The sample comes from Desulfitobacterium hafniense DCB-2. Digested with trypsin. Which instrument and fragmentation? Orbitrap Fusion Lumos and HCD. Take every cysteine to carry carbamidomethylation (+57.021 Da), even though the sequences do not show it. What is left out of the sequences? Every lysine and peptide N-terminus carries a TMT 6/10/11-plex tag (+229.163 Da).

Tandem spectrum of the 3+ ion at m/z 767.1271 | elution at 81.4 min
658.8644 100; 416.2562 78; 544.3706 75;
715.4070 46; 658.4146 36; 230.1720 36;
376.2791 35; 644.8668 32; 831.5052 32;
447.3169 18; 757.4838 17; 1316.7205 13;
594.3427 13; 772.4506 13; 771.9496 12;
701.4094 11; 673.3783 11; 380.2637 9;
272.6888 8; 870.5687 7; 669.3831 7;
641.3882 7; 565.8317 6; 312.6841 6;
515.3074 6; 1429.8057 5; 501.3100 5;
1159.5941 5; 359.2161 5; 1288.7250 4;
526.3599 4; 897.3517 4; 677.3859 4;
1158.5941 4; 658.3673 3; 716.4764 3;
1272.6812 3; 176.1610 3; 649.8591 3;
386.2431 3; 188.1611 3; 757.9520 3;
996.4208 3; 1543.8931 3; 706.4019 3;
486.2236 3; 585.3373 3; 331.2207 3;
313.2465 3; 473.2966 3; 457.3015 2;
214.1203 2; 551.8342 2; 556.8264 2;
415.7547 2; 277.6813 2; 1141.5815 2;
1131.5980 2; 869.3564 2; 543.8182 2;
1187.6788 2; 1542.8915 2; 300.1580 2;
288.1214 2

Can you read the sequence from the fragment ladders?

The precursor at m/z 767.1271, charge 3+, has a neutral mass of 2298.359 Da.

Stepping through the y ions from the C-terminus, beginning from water plus a proton (19.018):
y1 376.2791: +357.2613 = K(+229.16)
y2 447.3169: +71.0378 = A
y3 544.3706: +97.0537 = P
y4 658.4146: +114.0440 = N
y5 757.4838: +99.0692 = V
y6 870.5687: +113.0849 = L/I
Between the last y ion and the whole peptide (MH+): 1428.80 = a gap of unknown composition

b ions read from the N-terminal end; the starting point is a proton (1.007):
b1 359.2161: +358.2088 = E with the terminal +229.16
b2 716.4764: +357.2603 = K(+229.16)
b3 831.5052: +115.0288 = D
b? 1187.6788: +356.1736 = a gap of unknown composition
b? 1316.7205: +129.0417 = E
b? 1429.8057: +113.0852 = L/I
b? 1542.8915: +113.0858 = L/I

Reading, N- to C-terminus: EKD<356.1736>ELLVNPAK (unresolved stretches are given as masses). L stands for leucine or isoleucine, which have the same mass.

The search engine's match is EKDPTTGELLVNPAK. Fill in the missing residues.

356.1736 = PTTG (calculated 356.170)
Its calculated mass is 2298.340 Da, and the precursor gives 2298.359.

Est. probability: 99%
Assigned peaks:
y1 +K 376.2791
y2 +A 447.3169
y3 +P 544.3706
y3(2+) 272.6888
y4 +N 658.4146
y5 +V 757.4838
y6 +L 870.5687
b1 +E 359.2161
b2 +K 716.4764
b3 +D 831.5052
b3(2+) 416.2562
b5(2+) +PT 515.3074
b6(2+) +T 565.8317
b7 +G 1187.6788
b7(2+) 594.3427
b8 +E 1316.7205
b8(2+) 658.8644
b9 +L 1429.8057
b9(2+) 715.4070
b10 +L 1542.8915
b10(2+) 771.9496
y3-H2O 526.3599
y4-NH3 641.3882
b6-H2O(2+) 556.8264
b7-H2O(2+) 585.3373
b8-H2O(2+) 649.8591
b9-H2O(2+) 706.4019
a1 331.2207
a8 1288.7250
internal-VN 214.1203
internal-TGE 288.1214
internal-PTT 300.1580
internal-KD 473.2966
internal-PTTGE 486.2236
tag ion 230.1720
b10(2+) M+1 772.4506
b10 M+1 1543.8931